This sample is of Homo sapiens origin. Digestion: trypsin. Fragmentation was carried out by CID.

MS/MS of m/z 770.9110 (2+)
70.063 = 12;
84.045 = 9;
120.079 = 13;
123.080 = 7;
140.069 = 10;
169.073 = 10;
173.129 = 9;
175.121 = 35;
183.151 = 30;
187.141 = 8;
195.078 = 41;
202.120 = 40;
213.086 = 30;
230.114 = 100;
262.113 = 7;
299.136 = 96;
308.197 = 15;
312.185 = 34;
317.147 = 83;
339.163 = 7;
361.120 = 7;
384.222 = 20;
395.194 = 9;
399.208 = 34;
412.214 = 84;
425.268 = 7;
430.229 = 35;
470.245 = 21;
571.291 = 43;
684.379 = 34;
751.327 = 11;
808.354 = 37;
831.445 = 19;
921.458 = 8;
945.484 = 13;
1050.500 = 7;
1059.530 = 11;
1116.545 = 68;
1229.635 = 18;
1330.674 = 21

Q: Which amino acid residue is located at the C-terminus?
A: Arginine, i.e. R.

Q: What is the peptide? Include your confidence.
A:
1. PITLGNNFLTASHR, 0.99

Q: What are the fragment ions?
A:
- y_10, 1116.55
- y_5, 571.29
- y_1, 175.12
- b_3, 312.19
- y_3, 399.21
- y_6, 684.38
- a_2, 183.15
- y_12, 1330.67
- y_4, 470.25
- y_7, 831.45
- b_12, 1229.64
- F immonium, 120.08
- y_8, 945.48
- P immonium, 70.06
- y_9, 1059.53
- b_4, 425.27

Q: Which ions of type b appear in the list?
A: b3, b4 and b12.